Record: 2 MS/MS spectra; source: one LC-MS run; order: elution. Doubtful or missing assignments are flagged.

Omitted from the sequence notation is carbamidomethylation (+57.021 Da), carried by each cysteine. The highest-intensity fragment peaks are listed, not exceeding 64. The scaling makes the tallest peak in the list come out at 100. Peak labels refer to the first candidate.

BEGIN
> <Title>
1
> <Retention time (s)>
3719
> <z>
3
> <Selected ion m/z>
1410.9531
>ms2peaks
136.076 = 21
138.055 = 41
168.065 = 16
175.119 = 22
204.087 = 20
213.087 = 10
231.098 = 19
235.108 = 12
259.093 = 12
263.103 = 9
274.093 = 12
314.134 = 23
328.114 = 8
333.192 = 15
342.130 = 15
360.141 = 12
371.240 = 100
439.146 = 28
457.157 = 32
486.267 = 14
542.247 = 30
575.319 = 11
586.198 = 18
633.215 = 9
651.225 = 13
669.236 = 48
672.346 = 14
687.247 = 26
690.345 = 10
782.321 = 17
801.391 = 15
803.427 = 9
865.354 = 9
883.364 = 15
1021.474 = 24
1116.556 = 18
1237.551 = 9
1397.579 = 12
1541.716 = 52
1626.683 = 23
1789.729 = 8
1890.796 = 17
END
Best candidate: unidentified
Neutral mass: 4229.837 Da

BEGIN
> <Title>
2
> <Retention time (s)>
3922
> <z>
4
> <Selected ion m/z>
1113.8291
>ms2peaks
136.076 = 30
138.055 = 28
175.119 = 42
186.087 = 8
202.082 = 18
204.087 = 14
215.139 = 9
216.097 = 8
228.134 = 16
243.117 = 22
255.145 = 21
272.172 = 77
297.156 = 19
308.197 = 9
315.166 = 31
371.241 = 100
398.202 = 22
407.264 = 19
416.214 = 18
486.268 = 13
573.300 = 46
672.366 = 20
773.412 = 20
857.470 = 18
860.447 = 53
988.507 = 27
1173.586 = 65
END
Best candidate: not identified
Neutral mass: 4451.287 Da

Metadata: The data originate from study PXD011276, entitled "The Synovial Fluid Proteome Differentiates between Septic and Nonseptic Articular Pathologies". The sample derives from Equus caballus. Sample details: material: synovial fluid; health: osteochondrosis; extract: ProteoMiner low-abundance protein enrichment, on-bead tryptic digest. Proteins were proteolysed with trypsin. Measurements were performed with Q Exactive as the instrument.